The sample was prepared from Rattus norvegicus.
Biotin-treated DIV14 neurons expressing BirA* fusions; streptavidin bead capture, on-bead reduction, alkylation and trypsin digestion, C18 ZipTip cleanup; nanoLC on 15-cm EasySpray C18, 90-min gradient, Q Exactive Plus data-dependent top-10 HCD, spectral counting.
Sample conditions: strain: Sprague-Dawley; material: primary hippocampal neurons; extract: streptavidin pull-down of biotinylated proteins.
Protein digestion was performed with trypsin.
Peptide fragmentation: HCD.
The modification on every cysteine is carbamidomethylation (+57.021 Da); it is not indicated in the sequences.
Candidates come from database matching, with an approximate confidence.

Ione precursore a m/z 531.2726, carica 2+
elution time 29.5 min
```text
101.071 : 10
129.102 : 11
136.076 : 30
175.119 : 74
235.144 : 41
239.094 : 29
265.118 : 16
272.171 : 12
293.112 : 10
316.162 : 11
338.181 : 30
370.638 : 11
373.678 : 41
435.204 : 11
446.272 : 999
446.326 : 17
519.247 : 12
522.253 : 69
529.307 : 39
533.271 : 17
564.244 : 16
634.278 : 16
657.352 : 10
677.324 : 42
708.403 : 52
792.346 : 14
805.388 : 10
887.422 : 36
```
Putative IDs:
#1 KQQIEMER | 0.90
Modifications: none
Theoretical neutral mass: 1060.5335 Da
Precursor mass error: -2.7 ppm
Explained intensity: 12%
Precursor neutral mass: 1060.531 Da
Order taken from the database: K1-Q2, M6-E7
Assigned peaks: {"immonium Q": 101.071, "y1": 175.119, "y3": 435.204, "y4": 564.244, "y5": 677.324, "y6": 805.388, "b7": 887.422}